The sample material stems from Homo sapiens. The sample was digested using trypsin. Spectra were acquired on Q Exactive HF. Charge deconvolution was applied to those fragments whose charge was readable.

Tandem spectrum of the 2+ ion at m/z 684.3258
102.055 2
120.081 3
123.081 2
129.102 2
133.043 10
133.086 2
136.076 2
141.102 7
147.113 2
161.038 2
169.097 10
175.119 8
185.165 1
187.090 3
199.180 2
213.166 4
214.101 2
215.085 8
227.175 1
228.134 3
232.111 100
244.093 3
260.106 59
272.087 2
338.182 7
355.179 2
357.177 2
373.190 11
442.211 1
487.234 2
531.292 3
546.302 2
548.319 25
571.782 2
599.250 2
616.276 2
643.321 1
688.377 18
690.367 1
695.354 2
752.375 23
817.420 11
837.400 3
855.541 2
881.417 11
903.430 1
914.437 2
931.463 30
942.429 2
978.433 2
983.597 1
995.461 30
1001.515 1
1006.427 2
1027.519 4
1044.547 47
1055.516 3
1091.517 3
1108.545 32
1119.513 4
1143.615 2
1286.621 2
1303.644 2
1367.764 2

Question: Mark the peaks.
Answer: 175.119 y1 +R, 338.182 y2 +Y, 548.319 y4 +PI, 695.354 y5 +M[+15.9949], 752.375 y6 +G, 881.417 y7 +E, 995.461 y8 +N, 1108.545 y9 +L, 260.106 b2 +C[+57.0215]V, 373.190 b3 +L, 487.234 b4 +N, 616.276 b5 +E, 531.292 y4-NH3, 688.377 y6-CH4SO, 817.420 y7-CH4SO, 931.463 y8-CH4SO, 978.433 y8-NH3, 1044.547 y9-CH4SO, 1091.517 y9-NH3, 1143.615 y10-CH4SO, 355.179 b3-H2O, 599.250 b5-NH3, 133.043 a1, 232.111 a2, 228.134 internal LN, 244.093 internal NE, 357.177 internal LNE, 102.055 imm E, 136.076 imm Y

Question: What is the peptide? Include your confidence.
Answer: C[+57.0215]VLNEGM[+15.9949]PIYR
Chance of being right: 99%

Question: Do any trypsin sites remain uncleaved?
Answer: Zero.

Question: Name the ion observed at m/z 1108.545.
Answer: The peak at m/z 1108.545 is y9: the last 9 residues (LNEGMPIYR), charge 1+.